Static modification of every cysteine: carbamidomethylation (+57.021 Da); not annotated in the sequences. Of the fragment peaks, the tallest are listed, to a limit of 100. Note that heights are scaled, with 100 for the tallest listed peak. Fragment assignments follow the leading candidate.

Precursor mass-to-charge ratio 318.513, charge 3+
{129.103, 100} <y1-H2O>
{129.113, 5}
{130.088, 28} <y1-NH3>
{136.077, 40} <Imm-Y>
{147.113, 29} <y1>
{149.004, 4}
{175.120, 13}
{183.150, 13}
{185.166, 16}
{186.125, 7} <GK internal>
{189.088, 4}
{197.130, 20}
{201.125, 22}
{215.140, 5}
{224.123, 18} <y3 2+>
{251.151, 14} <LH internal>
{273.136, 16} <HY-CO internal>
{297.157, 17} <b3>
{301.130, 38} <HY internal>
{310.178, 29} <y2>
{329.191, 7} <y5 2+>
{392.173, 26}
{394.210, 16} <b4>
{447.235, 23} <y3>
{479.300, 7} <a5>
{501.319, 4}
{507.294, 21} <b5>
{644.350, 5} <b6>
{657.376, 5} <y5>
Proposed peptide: (pyro)-QGKPLHYK
Estimated confidence: secure, 99%
PTMs: cyclisation to pyroglutamate on the N-terminus
Formula: C45H68N12O11
Monoisotopic mass: 952.5131 Da
Backbone bonds with an ion: 5 of 7
Taxon: Arabidopsis thaliana
Observed mass: 952.517 Da
Residues whose order the peaks leave open: Q1-K3

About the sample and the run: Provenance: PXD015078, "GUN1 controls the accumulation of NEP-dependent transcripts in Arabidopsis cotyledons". This sample is of Arabidopsis thaliana origin. The sample: strain: Col-0; genotype: wild type; material: seedlings (cotyledons); treatment: lincomycin; time: 6 days after sowing; extract: soluble protein fraction. Enzyme used for proteolysis: trypsin. Measurements were performed with Q Exactive as the instrument.